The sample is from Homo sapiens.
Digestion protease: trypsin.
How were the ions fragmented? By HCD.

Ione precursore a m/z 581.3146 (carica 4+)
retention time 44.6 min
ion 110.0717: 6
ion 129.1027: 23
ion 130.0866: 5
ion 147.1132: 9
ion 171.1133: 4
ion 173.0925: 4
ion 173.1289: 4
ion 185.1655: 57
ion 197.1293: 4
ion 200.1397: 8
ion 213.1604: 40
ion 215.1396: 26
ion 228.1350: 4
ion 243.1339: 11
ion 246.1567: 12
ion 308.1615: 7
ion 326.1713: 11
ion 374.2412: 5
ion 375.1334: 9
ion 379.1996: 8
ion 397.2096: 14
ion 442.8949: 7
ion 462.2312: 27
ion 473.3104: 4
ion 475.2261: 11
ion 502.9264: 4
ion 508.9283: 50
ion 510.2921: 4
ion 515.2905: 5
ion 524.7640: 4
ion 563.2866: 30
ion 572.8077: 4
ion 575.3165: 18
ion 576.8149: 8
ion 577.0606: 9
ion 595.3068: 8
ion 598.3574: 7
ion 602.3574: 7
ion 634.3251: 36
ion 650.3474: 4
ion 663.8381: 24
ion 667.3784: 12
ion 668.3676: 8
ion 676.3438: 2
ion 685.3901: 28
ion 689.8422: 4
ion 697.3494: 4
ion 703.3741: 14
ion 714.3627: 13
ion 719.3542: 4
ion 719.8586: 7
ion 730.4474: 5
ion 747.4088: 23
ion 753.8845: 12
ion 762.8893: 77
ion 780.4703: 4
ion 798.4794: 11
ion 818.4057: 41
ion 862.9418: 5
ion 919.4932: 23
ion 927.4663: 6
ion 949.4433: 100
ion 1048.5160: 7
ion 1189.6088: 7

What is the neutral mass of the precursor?
It is 2321.229 Da, since (m/z − 1.00728) × 4 gives that value.

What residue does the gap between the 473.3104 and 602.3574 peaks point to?
The gap comes to 129.0470. The residue that fits is glutamate (E), residue mass 129.0426.

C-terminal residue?
Lysine, i.e. K.

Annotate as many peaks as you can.
  147.1132 y1
  374.2412 y3
  473.3104 y4
  602.3574 y5
  730.4474 y6
  1189.6088 y10
  595.3068 y10 2+
  397.2096 y10 3+
  663.8381 y11 2+
  442.8949 y11 3+
  714.3627 y12 2+
  762.8893 y13 2+
  508.9283 y13 3+
  862.9418 y15 2+
  927.4663 y16 2+
  598.3574 b5
  685.3901 b6
  798.4794 b7
  129.1027 y1-H2O
  130.0866 y1-NH3
  753.8845 y13-H2O 2+
  667.3784 b6-H2O
  668.3676 b6-NH3
  780.4703 b7-H2O
  576.8149 parent-H2O 4+
  577.0606 parent-NH3 4+
  110.0717 imm. H

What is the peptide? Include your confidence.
{"KNLLESIPTHSDQEKEVNIK": "99%"}
Probable second peptide in the scan: LVMDQISEAR [z=2] - b2 213.1604, y2 246.1567, y4 462.2312, y5 575.3165, y6 703.3741, y7 818.4057, y8 949.4433, y9 1048.5160